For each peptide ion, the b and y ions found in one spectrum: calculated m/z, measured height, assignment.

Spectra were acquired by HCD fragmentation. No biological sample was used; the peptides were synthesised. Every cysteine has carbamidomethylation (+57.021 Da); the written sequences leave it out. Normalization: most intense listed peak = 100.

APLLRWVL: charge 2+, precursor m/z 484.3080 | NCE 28
Mz = 132.102 | RelativeIntensity = 12.00 | ann = y1
Mz = 169.097 | RelativeIntensity = 21.00 | ann = b2
Mz = 231.170 | RelativeIntensity = 3.00 | ann = y2
Mz = 282.181 | RelativeIntensity = 7.00 | ann = b3
Mz = 395.265 | RelativeIntensity = 2.00 | ann = b4
Mz = 400.263 | RelativeIntensity = 1.00 | ann = y6++
Mz = 418.761 | RelativeIntensity = 10.00 | ann = b7++
Mz = 448.789 | RelativeIntensity = 100.00 | ann = y7++
Mz = 551.366 | RelativeIntensity = 6.00 | ann = b5
Mz = 573.351 | RelativeIntensity = 13.00 | ann = y4
Mz = 686.435 | RelativeIntensity = 39.99 | ann = y5
Mz = 737.446 | RelativeIntensity = 11.00 | ann = b6
Mz = 799.519 | RelativeIntensity = 58.01 | ann = y6
Mz = 836.514 | RelativeIntensity = 12.00 | ann = b7
Mz = 896.572 | RelativeIntensity = 11.00 | ann = y7

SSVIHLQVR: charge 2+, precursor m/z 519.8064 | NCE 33
Mz = 175.071 | RelativeIntensity = 12.00 | ann = b2
Mz = 175.119 | RelativeIntensity = 11.00 | ann = y1
Mz = 274.140 | RelativeIntensity = 25.00 | ann = b3
Mz = 274.187 | RelativeIntensity = 5.00 | ann = y2
Mz = 326.698 | RelativeIntensity = 60.99 | ann = y5++
Mz = 383.240 | RelativeIntensity = 31.01 | ann = y6++
Mz = 387.224 | RelativeIntensity = 4.00 | ann = b4
Mz = 402.246 | RelativeIntensity = 18.99 | ann = y3
Mz = 432.774 | RelativeIntensity = 15.00 | ann = y7++
Mz = 476.290 | RelativeIntensity = 11.00 | ann = y8++
Mz = 515.330 | RelativeIntensity = 56.01 | ann = y4
Mz = 524.283 | RelativeIntensity = 10.00 | ann = b5
Mz = 637.367 | RelativeIntensity = 4.00 | ann = b6
Mz = 652.389 | RelativeIntensity = 100.00 | ann = y5
Mz = 765.473 | RelativeIntensity = 43.99 | ann = y6
Mz = 864.541 | RelativeIntensity = 9.00 | ann = y7

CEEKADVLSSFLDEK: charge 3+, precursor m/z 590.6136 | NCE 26
Mz = 147.113 | RelativeIntensity = 4.00 | ann = y1
Mz = 276.155 | RelativeIntensity = 14.00 | ann = y2
Mz = 290.081 | RelativeIntensity = 5.00 | ann = b2
Mz = 367.145 | RelativeIntensity = 11.00 | ann = b6++
Mz = 391.182 | RelativeIntensity = 9.00 | ann = y3
Mz = 413.203 | RelativeIntensity = 3.00 | ann = y7++
Mz = 416.679 | RelativeIntensity = 18.99 | ann = b7++
Mz = 419.123 | RelativeIntensity = 4.00 | ann = b3
Mz = 469.745 | RelativeIntensity = 4.00 | ann = y8++
Mz = 473.221 | RelativeIntensity = 10.00 | ann = b8++
Mz = 504.266 | RelativeIntensity = 13.00 | ann = y4
Mz = 516.737 | RelativeIntensity = 7.00 | ann = b9++
Mz = 547.218 | RelativeIntensity = 3.00 | ann = b4
Mz = 618.255 | RelativeIntensity = 3.00 | ann = b5
Mz = 651.335 | RelativeIntensity = 23.00 | ann = y5
Mz = 733.282 | RelativeIntensity = 18.01 | ann = b6
Mz = 738.367 | RelativeIntensity = 34.01 | ann = y6
Mz = 740.880 | RelativeIntensity = 4.00 | ann = y13++
Mz = 825.399 | RelativeIntensity = 100.00 | ann = y7
Mz = 832.351 | RelativeIntensity = 58.01 | ann = b7
Mz = 938.483 | RelativeIntensity = 16.00 | ann = y8
Mz = 945.435 | RelativeIntensity = 10.00 | ann = b8
Mz = 1032.467 | RelativeIntensity = 1.00 | ann = b9